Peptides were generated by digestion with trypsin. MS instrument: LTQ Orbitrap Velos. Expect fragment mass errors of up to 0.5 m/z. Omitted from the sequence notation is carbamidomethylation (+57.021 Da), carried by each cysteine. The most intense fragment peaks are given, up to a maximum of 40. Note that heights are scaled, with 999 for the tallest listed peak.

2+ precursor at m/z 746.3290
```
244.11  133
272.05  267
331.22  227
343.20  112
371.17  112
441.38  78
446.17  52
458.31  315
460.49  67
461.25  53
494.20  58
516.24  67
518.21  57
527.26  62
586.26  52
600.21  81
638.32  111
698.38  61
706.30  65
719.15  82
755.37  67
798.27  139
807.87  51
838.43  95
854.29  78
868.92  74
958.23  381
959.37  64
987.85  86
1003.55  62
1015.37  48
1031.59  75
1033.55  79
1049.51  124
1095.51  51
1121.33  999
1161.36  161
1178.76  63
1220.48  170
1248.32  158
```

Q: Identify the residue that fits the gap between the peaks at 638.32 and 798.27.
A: The distance between the peaks is 159.95, which fits the residue mass of cysteine (C) with carbamidomethylation, 160.03.

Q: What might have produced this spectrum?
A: SLAVYCCCFSPK
Probability: 99%

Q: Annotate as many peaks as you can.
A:
331.22	y3+
638.32	y5+
798.27	y6+
958.23	y7+
1121.33	y8+
1220.48	y9+
272.05	b3+
371.17	b4+
854.29	b7+
1161.36	b9+
1248.32	b10+
516.24	b5-H2O+
343.20	a4+
244.11	y2+ or a3+
959.37	y7+ 13C

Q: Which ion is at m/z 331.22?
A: The signal at m/z 331.22 is annotated y3+: the last 3 residues (SPK), charge 1+.

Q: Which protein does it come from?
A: WD domain, G-beta repeat family protein (CGC21_24535, A0A3S5H5M7), residues 391 to 402; it is shared, with other genes numbering 2.

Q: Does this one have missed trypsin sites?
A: None.

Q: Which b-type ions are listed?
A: b3, b4, b7, b9 and b10.